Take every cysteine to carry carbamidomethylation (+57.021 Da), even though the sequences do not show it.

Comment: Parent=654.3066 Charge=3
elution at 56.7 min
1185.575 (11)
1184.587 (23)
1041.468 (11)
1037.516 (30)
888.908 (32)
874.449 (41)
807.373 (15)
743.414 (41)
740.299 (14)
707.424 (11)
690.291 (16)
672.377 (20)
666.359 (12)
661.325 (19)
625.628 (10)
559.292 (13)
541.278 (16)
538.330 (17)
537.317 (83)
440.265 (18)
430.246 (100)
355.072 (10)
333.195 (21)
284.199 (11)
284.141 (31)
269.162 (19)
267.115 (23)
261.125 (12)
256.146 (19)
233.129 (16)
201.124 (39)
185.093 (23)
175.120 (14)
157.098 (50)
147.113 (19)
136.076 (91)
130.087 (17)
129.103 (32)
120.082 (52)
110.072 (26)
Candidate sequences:
1. SPYYEHFYMALEPWK	99%
Mods: none; Molecular formula: C96H125N19O24S; Theoretical neutral mass: 1959.8866 Da; Precursor error: +5.8 ppm; Share of listed intensity explained: 72%; From protein: Protein O-glucosyltransferase 3 (POGLUT3, Q7Z4H8); Position in protein: 397-411; Species: Homo sapiens; Measured neutral mass: 1959.898 Da; Order not fixed by the main ion series: S1-P2, Y4-E5
Fragment ions: y3 at 430.246 | imm. Y at 136.076 | imm. F at 120.082 | a2 at 157.098 | y7 at 874.449 | y6 at 743.414 | y1-H2O at 129.103 | y13^2 at 888.908 | int. PW at 284.141 | y8 at 1037.516 | imm. H at 110.072 | b2 at 185.093 | y9 at 1184.587 | y2 at 333.195 | y5 at 672.377 | y10^2 at 661.325 | y1 at 147.113 | int. PW-CO at 256.146 | y1-NH3 at 130.087 | y4-H2O at 541.278 | int. PY-CO at 233.129 | int. PYYEH at 690.291 | y12^2 at 807.373 | y4 at 559.292 | int. PY at 261.125

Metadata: The sample is from Homo sapiens. Which fragmentation method? HCD.